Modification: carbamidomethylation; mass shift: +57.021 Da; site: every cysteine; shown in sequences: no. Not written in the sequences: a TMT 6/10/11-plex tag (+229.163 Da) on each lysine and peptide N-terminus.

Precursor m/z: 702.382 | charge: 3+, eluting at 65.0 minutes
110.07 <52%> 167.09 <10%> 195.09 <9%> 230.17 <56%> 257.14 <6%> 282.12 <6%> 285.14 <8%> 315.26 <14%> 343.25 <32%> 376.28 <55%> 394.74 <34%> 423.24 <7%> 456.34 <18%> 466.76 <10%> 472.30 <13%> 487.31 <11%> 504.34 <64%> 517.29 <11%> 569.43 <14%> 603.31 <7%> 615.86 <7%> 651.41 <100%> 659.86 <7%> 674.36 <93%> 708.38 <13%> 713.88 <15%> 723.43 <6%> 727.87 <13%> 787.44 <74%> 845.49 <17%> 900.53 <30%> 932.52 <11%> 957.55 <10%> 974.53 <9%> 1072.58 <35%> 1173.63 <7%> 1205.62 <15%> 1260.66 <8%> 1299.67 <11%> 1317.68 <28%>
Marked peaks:
376.28	y1 +K
504.34	y2 +Q
651.41	y3 +F
394.74	y4^2 +H
845.49	y5 +G
423.24	y5^2
932.52	y6 +S
466.76	y6^2
517.29	y7^2 +T
1205.62	y9 +GD
603.31	y9^2
659.86	y10^2 +I
343.25	b1 +L
472.30	b2 +E
674.36	b4 +SD
787.44	b5 +I
900.53	b6 +I
957.55	b7 +G
1072.58	b8 +D
1173.63	b9 +T
1260.66	b10 +S
1317.68	b11 +G
727.87	b12^2 +H
487.31	y2-NH3
1299.67	b11-H2O
315.26	a1
167.09	GH-CO internal
195.09	GH internal
257.14	HF-CO internal
282.12	SGH internal
285.14	HF internal
110.07	Imm-H
230.17	whole tag
Candidate: LESDIIGDTSGHFQK (prob. 0.99)
Modifications: only the fixed ones
Backbone bonds with an ion: 13 of 14
Measured neutral mass: 2104.124 Da
Specificity: one end was not made by the enzyme
Residues the ladder does not order: S3-D4

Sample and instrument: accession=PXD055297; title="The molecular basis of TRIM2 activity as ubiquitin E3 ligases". Species in the dataset: Homo sapiens and Mus musculus. Sample conditions: method: TMT isobaric labelling, high pH reversed-phase fractionation, nanoLC-MS/MS DDA; fraction: fraction 11. Digestion: trypsin. Fragmented using HCD.